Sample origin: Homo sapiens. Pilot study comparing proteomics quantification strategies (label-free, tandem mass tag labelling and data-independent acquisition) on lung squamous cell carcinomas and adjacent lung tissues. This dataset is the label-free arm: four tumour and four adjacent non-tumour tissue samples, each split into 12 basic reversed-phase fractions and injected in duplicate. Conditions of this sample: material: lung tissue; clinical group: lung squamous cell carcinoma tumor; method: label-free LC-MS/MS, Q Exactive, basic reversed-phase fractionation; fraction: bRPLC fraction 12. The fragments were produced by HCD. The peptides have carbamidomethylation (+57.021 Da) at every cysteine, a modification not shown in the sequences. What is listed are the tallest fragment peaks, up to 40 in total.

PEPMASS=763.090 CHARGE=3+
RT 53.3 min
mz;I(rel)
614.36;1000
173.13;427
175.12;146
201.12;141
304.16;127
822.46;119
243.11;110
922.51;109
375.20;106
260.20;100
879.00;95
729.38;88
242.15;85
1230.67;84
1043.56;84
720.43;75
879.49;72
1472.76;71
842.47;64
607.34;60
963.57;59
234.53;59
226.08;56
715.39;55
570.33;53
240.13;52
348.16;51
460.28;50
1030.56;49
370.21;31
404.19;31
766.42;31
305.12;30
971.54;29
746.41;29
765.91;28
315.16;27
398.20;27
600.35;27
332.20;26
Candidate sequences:
  TVNQSLLTPLHLQIDPTIQR | 90%
PTMs: none
Elemental formula: C101H171N29O31
Calculated mass: 2286.2696 Da
Share of listed intensity explained: 53%
Backbone bonds with an ion: 7 of 19
Protein: Keratin, type II cytoskeletal 75 (KRT75, O95678)
Measured neutral mass: 2286.248 Da
Order taken from the database: T1-V2, Q4-L7, T8-Q13, P16-Q19
Explained peaks: 173.13 -> a_2, 175.12 -> y_1, 201.12 -> b_2, 242.15 -> LQ internal, 243.11 -> NQ internal, 315.16 -> b_3, 614.36 -> y_5, 729.38 -> y_6, 766.42 -> y_13++, 842.47 -> y_7